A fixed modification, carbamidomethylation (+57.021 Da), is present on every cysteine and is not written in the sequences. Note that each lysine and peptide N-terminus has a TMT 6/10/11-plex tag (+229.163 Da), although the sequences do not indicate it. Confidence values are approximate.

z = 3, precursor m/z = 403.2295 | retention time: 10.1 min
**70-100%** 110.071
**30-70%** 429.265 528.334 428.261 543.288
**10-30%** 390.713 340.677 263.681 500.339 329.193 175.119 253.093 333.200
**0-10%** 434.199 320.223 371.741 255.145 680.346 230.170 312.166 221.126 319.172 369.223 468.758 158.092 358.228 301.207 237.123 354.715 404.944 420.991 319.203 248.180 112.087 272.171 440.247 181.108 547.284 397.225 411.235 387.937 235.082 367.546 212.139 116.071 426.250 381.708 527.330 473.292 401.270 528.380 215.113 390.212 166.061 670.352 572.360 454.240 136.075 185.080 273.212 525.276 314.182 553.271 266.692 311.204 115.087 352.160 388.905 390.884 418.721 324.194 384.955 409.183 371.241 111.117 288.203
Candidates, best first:
* AAGVHDVGPR (prob. 99%)
Monoisotopic mass: 1206.6672 Da
Intensity explained: 79%
Bond coverage: 9 of 9
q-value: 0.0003
Measured neutral mass: 1206.667 Da
Specificity: one end was not made by the enzyme
Fragment assignments: Imm-H at 110.07; Imm-R-NH3 at 112.09; y(1)-NH3 at 158.09; y(1) at 175.12; whole tag at 230.17; internal HD at 253.09; y(2)-NH3 at 255.15; y(2) at 272.17; a(1) at 273.21; b(1) at 301.21; y(3)-NH3 at 312.17; b(5)-H2O++ at 324.19; y(3) at 329.19; b(5)++ at 333.20; y(6)++ at 340.68; internal VHD at 352.16; b(6)-H2O++ at 381.71; y(7)++ at 390.21; b(6)++ at 390.71; parent-H2O+++ at 397.23; a(3) at 401.27; internal GVHD at 409.18; y(4)-NH3 at 411.24; y(8)++ at 418.72; y(4) at 428.26; b(3) at 429.27; b(7)++ at 440.25; y(9)++ at 454.24; b(8)++ at 468.76; a(4) at 500.34; y(5)-H2O at 525.28; b(4) at 528.33; y(5) at 543.29; y(6) at 680.35

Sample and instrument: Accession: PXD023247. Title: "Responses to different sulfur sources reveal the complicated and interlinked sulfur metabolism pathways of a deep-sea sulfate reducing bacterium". Species sampled: Oceanidesulfovibrio marinus. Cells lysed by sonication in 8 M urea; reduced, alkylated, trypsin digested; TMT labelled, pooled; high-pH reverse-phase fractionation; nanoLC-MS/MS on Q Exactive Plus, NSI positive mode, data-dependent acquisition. Conditions of this sample: run type: fraction series; strain: CS1; material: cells. The digesting enzyme was trypsin. Data were collected with HCD fragmentation on Q Exactive Plus.